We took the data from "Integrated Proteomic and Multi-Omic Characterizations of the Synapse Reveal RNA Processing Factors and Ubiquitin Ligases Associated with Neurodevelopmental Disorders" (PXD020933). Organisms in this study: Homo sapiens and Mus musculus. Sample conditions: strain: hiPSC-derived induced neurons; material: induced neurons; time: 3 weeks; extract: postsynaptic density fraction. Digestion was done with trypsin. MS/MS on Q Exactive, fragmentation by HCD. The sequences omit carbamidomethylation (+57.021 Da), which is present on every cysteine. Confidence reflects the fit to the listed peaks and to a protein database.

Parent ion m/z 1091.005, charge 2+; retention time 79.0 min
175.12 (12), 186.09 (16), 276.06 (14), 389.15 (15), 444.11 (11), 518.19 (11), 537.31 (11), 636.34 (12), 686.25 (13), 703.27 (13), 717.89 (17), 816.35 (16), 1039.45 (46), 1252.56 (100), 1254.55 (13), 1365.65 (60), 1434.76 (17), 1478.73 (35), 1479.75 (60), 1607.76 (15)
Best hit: GQCDLELINVCNENS(fo)LFK
Chance of being right: 0.35
Lower-ranked matches: none of these (0.65)
Precursor neutral mass: 2179.995 Da
Peak annotations:
636.34: y(5)
1039.45: y(8)
1252.56: y(10)
1365.65: y(11)
1478.73: y(12)
186.09: b(2)
703.27: b(6)
816.35: b(7)
444.11: b(4)-NH3
686.25: b(6)-NH3
276.06: int. CD
389.15: int. CDL
518.19: int. CDLE